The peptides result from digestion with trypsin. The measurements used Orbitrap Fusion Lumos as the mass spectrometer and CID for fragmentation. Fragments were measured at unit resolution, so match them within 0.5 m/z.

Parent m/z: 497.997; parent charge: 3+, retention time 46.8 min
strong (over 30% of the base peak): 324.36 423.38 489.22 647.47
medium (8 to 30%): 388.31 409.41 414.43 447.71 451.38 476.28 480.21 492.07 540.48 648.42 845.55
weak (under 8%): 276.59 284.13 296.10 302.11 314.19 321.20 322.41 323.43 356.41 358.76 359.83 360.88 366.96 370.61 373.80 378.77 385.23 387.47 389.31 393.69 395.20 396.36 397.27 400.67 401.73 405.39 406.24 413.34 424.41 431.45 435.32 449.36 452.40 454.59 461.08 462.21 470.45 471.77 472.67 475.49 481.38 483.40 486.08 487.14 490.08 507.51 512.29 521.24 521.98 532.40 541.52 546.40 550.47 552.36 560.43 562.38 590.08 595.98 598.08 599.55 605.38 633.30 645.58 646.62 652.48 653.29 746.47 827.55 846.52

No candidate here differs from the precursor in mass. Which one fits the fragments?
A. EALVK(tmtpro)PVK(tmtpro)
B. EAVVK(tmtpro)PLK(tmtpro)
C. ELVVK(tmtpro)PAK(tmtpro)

Answer: A

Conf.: 99%
Peaks accounted for: 314.19 b3+ | 324.36 y3++ | 413.34 b4+ | 414.43 b5-H2O++ | 423.38 b5++ | 451.38 y1+ | 452.40 y1+ M+1 | 492.07 p-H2O+++ | 540.48 y4++ | 590.08 y5++ | 646.62 y6++ | 647.47 y3+ | 648.42 y3+ M+1 | 845.55 b5+ | 846.52 b5+ M+1